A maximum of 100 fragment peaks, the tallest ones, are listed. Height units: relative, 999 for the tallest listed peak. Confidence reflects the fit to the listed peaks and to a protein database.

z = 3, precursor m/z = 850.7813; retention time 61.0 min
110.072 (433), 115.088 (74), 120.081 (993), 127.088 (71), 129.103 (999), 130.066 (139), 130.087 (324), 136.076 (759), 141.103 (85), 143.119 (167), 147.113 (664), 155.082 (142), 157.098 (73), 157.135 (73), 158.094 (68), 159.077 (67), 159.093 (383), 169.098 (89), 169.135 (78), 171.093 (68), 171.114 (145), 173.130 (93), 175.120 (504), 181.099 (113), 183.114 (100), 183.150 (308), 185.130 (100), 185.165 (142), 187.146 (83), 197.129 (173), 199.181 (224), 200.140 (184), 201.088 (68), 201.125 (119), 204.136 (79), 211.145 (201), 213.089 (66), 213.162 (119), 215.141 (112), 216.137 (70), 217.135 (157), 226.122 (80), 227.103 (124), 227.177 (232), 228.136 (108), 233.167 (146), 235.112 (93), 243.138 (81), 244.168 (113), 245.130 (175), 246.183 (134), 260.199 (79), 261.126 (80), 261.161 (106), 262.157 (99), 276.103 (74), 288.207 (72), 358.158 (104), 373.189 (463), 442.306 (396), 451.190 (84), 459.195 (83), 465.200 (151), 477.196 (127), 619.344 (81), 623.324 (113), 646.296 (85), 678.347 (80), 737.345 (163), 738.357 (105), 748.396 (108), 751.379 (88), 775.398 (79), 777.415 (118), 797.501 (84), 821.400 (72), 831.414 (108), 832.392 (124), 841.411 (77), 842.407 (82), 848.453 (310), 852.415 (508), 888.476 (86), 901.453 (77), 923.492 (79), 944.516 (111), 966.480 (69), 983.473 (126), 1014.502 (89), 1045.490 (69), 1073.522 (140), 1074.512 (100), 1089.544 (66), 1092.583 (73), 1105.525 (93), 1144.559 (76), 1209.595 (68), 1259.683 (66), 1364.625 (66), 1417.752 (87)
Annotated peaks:
m/z 147.113: y1 +K
m/z 246.183: y2 +V
m/z 173.130: y3^2 +V
m/z 442.306: y4 +P
m/z 797.501: y7 +NLQ
m/z 944.516: y8 +M(+15.99)
m/z 1259.683: y11 +SDI
m/z 966.480: y18^2
m/z 619.344: b5
m/z 777.415: b7 +SA
m/z 848.453: b8 +A
m/z 1092.583: b10 +PF
m/z 129.103: y1-H2O
m/z 130.087: y1-NH3
m/z 831.414: b8-NH3
m/z 738.357: b14-H2O^2
m/z 1144.559: b21-NH3^2
m/z 373.189: int(PFQ)
m/z 120.081: imm. F
m/z 136.076: imm. Y
Best candidate: KYDLVSAAPFQASDIM(+15.99)NLQPVVK
Match probability: 99%
Other candidates: none found
Modified residues: oxidation on M16
Chemical formula: C115H184N28O35S
Monoisotopic mass: 2549.3200 Da
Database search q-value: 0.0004
Measured neutral mass: 2549.322 Da

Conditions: Cleavage enzyme: trypsin. Fragmentation method: HCD.